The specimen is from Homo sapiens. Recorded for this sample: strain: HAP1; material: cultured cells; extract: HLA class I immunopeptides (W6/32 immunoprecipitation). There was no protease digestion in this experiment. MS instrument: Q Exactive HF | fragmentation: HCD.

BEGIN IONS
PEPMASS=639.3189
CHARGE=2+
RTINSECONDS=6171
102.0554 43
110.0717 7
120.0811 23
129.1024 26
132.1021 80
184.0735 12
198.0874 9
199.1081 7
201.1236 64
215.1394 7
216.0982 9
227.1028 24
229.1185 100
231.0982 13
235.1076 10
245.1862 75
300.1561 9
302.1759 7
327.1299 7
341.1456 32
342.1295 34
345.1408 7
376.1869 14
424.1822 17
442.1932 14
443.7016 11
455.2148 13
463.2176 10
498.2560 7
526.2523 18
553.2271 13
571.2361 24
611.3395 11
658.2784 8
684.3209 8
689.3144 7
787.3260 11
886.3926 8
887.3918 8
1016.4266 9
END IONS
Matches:
1) VEFSPENTELL	firm
Modified residues: none | Precursor mass error: +3.6 ppm | Bond coverage: 6 of 10 | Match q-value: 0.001 | Protein match: BBSome complex member BBS4 (BBS4, Q96RK4) | Protein's organism: Homo sapiens | Neutral mass: 1276.623 Da | Stretches of unproven order: V1-E2, P5-E6, N7-E9
Fragment ions:
- 102.0554: imm. E
- 120.0811: imm. F
- 132.1021: y1
- 198.0874: internal-NT-18
- 199.1081: internal-PE-28
- 201.1236: a2
- 216.0982: internal-NT
- 227.1028: internal-PE
- 229.1185: b2
- 231.0982: internal-TE
- 235.1076: internal-FS
- 245.1862: y2
- 327.1299: internal-ENT-18
- 341.1456: internal-PEN
- 345.1408: internal-ENT
- 376.1869: b3
- 442.1932: internal-PENT
- 463.2176: b4
- 571.2361: internal-PENTE
- 684.3209: internal-PENTEL
- 689.3144: b6
- 886.3926: b8-18
- 887.3918: b8-18+i
- 1016.4266: b9-17